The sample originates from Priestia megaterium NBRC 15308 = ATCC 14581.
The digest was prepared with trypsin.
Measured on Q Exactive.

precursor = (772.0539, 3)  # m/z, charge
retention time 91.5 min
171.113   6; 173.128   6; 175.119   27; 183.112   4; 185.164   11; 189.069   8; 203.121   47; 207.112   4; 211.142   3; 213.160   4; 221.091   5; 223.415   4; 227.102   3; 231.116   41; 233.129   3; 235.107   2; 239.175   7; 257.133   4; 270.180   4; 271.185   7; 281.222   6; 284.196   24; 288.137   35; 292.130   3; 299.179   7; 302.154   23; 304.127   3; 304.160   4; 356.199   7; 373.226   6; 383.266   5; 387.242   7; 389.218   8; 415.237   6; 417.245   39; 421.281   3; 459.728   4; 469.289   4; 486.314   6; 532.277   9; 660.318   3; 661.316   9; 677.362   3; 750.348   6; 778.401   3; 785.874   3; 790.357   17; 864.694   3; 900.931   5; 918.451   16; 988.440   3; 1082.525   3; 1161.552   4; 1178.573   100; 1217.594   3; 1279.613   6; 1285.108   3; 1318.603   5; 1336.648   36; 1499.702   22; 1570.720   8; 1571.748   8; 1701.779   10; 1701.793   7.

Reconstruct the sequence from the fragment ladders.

The neutral mass of the precursor (m/z 772.0539, 3+) is 2313.140 Da.

y-ion ladder, read starting at the C-terminus, from H2O plus a proton (19.018):
y1 175.119: +156.101 = R
y2 304.160: +129.041 = E
y3 417.245: +113.085 = L/I
y4 532.277: +115.032 = D
y5 661.316: +129.039 = E
y6 790.357: +129.041 = E
y7 918.451: +128.094 = K
y9 1178.573: +260.122 = a gap (could be L/I + M(+15.99), or P + Y, in either order)
y10 1279.613: +101.040 = T
y11 1336.648: +57.035 = G
y12 1499.702: +163.054 = Y
y13 1570.720: +71.018 = A
y14 1701.779: +131.059 = M
Whole peptide (MH+) minus the last y ion: 612.37 = a gap, not read here

b ladder as read from the N-terminus, with a proton (1.007) as the base:
b2 231.116: +230.109 = a gap (could be E + T, or M + V, in either order)
b3 288.137: +57.021 = G

Between the cleavages of b 288.137 and y 1701.779, by the precursor mass: 325.24 = a gap, not read here

Putting the steps together: <230.109>G<325.24>MAYGT<260.122>KEEDLER. This is not a full sequence. I and L are not distinguished.

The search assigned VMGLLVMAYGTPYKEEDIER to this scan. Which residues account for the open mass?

Gap 230.109 -> VM (230.109)
Gap 325.24 -> LLV (325.237)
Gap 260.122 -> PY (260.116)
Calculated mass 2313.138 Da; observed 2313.140 Da.

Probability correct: 99%
Peak assignments:
- internal GL, 171.11
- y1, 175.12
- internal LV-CO, 185.16
- internal MG, 189.07
- a2, 203.12
- internal AY-CO, 207.11
- internal LV, 213.16
- internal YG, 221.09
- b2, 231.12
- internal AY, 235.11
- internal GLL, 284.20
- b3, 288.14
- internal AYG, 292.13
- internal MGL, 302.15
- y2, 304.16
- internal GLLV, 383.27
- internal PYK, 389.22
- internal MGLL, 415.24
- y3, 417.25
- y7^2, 459.73
- y4, 532.28
- y11-NH3^2, 660.32
- y5, 661.32
- y12^2, 750.35
- y13^2, 785.87
- y6, 790.36
- y15^2, 900.93
- y7, 918.45
- y9-NH3, 1161.55
- y9, 1178.57
- y10, 1279.61
- y11, 1336.65
- y12, 1499.70
- y13, 1570.72
- y14, 1701.78